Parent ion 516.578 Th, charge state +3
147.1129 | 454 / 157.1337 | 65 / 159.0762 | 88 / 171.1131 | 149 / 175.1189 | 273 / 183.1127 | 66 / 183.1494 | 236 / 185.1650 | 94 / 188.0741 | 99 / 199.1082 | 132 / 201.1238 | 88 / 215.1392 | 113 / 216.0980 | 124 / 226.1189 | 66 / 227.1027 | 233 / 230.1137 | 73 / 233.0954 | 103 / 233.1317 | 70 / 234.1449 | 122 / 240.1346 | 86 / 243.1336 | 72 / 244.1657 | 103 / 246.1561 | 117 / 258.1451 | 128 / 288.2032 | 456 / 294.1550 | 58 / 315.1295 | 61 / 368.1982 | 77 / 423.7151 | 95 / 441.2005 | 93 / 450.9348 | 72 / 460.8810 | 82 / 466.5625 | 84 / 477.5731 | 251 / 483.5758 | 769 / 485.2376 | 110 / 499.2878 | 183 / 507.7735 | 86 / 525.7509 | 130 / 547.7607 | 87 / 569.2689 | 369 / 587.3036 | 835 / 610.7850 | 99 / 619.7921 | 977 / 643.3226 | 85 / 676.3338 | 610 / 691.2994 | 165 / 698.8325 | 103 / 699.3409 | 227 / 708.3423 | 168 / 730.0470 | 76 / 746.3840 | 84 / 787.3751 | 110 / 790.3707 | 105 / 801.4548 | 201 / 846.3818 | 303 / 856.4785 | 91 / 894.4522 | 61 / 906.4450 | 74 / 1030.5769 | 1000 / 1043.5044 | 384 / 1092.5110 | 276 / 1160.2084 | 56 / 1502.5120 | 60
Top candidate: NTVTQSASGDPEVDK
How sure: 90%
Lower-ranked matches: none
Formula: C62H102N18O28 | Calculated mass: 1546.7111 Da | Intensity explained: 13% | Protein: Eukaryotic translation initiation factor 2A (Eif2a, Q8BJW6) | Residues: 517-531 | Residues whose order the peaks leave open: N1-T2, V3-D10, P11-D14
Identified fragments:
y(1)	147.1129
y(5)	587.3036
y(5)^2	294.1550
b(2)	216.0980
y(14)-H2O^2	708.3423

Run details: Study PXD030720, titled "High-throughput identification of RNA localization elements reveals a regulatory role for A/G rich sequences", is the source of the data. The sample is from Mus musculus. Sample conditions: material: RNA pull-down eluate from differentiated neuronal cell lysate; extract: desthiobiotinylated RNA affinity purification. Digestion: trypsin. Spectrometer: Q Exactive HF. Fragment peaks have been charge-reduced to 1+ wherever their charge could be determined.